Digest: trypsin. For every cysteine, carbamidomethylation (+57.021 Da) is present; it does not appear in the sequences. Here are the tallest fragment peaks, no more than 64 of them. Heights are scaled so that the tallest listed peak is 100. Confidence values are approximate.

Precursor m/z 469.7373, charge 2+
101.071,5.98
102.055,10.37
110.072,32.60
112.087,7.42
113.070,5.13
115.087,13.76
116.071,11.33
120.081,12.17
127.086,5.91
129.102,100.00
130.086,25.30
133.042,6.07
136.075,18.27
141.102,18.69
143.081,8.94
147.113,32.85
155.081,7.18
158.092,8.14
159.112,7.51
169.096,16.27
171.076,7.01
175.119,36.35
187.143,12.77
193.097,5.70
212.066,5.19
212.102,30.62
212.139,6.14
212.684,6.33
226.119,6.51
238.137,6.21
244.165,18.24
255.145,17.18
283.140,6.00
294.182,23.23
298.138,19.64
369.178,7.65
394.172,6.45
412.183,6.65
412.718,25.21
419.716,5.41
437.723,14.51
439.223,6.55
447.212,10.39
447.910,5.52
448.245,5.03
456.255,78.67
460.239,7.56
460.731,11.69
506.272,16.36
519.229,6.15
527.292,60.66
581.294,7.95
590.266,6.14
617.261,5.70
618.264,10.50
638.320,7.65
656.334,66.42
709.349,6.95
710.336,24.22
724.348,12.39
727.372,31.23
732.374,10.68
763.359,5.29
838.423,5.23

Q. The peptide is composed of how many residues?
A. It has 10 residues.

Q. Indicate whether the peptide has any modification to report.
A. No modifications to list.

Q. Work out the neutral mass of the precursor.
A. 937.460 Da, obtained as 2 × (m/z − 1.00728).

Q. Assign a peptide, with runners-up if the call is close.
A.
* GGPAEAPSPR | near certain, 99%

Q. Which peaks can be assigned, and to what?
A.
102.055 imm(E)
112.087 imm(R-NH3)
127.086 int GP-CO
141.102 int PA-CO
155.081 int GP
158.092 y1-NH3
169.096 int PA
175.119 y1
212.102 b3
226.119 int GPA
255.145 y2-NH3
283.140 b4
298.138 int PAE
369.178 int PAEA
394.172 b5-H2O
412.183 b5
412.718 y8²⁺
456.255 y4
460.731 prec-H2O²⁺
527.292 y5
638.320 y6-H2O
656.334 y6
727.372 y7